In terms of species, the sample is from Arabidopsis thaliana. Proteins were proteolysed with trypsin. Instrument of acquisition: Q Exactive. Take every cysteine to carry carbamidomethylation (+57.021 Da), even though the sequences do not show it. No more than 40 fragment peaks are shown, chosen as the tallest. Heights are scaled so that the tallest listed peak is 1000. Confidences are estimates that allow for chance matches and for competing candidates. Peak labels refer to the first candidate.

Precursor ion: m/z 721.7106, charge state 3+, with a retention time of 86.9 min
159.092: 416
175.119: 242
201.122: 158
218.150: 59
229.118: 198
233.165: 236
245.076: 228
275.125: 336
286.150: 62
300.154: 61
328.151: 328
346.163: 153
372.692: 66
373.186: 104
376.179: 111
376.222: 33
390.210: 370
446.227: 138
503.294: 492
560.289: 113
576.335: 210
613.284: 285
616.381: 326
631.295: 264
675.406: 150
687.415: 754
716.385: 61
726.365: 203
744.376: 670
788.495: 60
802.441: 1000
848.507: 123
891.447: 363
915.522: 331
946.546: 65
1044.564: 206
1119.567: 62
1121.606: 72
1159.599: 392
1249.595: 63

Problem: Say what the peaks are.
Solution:
  175.119 y1
  201.122 int. IS
  229.118 int. LD
  245.076 int. DE
  275.125 b2
  286.150 y2-NH3
  300.154 int. IDA
  328.151 b3-H2O
  346.163 b3
  372.692 b7++
  373.186 y3-NH3
  390.210 y3
  446.227 b8++
  503.294 y4
  560.289 b10++
  613.284 b6-H2O
  616.381 y5
  631.295 b6
  687.415 y6
  716.385 a7
  726.365 b7-H2O
  744.376 b7
  802.441 y7
  891.447 b8
  915.522 y8
  1044.564 y9
  1119.567 b10
  1159.599 y10

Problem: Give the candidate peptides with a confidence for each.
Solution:
* HHAPSTIFLDEIDAIISQR, probability 0.99